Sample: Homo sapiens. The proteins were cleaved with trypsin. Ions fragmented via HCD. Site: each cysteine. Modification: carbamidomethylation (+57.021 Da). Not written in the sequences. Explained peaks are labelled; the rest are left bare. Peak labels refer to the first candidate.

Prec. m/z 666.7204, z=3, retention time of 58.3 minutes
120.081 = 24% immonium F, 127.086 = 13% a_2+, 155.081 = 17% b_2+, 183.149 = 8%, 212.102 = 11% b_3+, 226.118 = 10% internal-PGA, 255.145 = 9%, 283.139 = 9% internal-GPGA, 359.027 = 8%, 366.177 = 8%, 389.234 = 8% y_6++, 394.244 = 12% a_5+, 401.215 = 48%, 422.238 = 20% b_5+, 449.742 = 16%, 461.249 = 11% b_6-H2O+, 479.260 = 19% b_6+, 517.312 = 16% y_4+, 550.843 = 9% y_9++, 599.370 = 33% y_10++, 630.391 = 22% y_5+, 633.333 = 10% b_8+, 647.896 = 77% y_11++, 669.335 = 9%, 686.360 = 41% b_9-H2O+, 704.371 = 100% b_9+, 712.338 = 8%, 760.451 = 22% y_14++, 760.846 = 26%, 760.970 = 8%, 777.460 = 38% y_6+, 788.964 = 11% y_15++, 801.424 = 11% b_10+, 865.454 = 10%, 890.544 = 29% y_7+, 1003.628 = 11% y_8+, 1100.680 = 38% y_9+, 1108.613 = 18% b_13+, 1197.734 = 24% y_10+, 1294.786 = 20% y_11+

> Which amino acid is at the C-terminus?
Residue: lysine (K).

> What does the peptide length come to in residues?
Number of residues: 20.

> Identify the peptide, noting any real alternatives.
GPGPLGPGAPPPLLFLNKQK
Confidence in the match: 0.95
Could also be: PGGPLGPGAPPPLLFLNKQK (prob. 0.05)
Two adjacent residues could be the other way round.

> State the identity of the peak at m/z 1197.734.
Peak m/z 1197.734 -> y_10+: the last 10 residues (PPLLFLNKQK), charge 1+.

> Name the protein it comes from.
Reticulon-1 (RTN1, Q16799), residues 569 to 588.

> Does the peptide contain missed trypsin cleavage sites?
Count: 1. Location: after K18.

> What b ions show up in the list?
b2, b3, b5, b6, b8, b9, b10 and b13.